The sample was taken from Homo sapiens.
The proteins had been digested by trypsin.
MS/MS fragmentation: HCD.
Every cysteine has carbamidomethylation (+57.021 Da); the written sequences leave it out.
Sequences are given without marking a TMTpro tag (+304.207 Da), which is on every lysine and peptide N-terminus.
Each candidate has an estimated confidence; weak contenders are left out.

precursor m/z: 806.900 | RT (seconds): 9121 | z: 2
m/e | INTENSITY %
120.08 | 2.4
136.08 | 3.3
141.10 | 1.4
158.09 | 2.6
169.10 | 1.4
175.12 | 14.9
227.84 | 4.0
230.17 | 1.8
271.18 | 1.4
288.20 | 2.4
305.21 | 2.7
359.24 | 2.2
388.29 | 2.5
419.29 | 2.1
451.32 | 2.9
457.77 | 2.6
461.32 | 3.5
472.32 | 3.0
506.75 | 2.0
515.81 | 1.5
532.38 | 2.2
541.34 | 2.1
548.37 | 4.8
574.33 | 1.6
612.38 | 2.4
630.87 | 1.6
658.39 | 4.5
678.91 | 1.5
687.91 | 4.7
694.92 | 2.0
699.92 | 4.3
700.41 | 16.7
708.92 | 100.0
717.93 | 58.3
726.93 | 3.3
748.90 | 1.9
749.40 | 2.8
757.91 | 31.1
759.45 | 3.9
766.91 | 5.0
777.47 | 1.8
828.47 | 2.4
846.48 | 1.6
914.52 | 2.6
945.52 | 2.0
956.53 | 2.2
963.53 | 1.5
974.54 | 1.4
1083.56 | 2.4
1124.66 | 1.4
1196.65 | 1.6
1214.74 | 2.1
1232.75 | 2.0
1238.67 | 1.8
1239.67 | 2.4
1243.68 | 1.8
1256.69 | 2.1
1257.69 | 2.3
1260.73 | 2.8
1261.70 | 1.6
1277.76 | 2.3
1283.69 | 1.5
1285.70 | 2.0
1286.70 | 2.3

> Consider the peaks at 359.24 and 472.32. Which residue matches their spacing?
The separation is 113.08, consistent with leucine or isoleucine (L/I) at residue mass 113.08.

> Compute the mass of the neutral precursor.
Neutral mass: 1611.785 Da; formula: (m/z − 1.00728) × 2.

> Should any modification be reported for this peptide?
Yes, namely phosphorylation on S3 and phosphorylation on S6.

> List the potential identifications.
RQS(ph)FAS(ph)LALR (confidence 99%)

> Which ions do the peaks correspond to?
{"immonium F": 120.08, "y1-NH3": 158.09, "y1": 175.12, "y2-NH3": 271.18, "y2": 288.20, "tag ion": 305.21, "y3": 359.24, "b1": 461.32, "y4": 472.32, "y5-H3PO4": 541.34, "y6-H3PO4": 612.38, "b3-H3PO4": 658.39, "p-H3PO4++": 757.91, "y7-H3PO4": 759.45}

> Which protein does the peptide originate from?
Ankyrin-3 (ANK3, Q12955), residues 1457 to 1466.

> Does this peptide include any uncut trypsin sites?
1 missed, following R1.

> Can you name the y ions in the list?
y1, y2, y3 and y4.

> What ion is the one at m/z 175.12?
mz=175.12; ion=y1; description=the last residue (R), charge 1+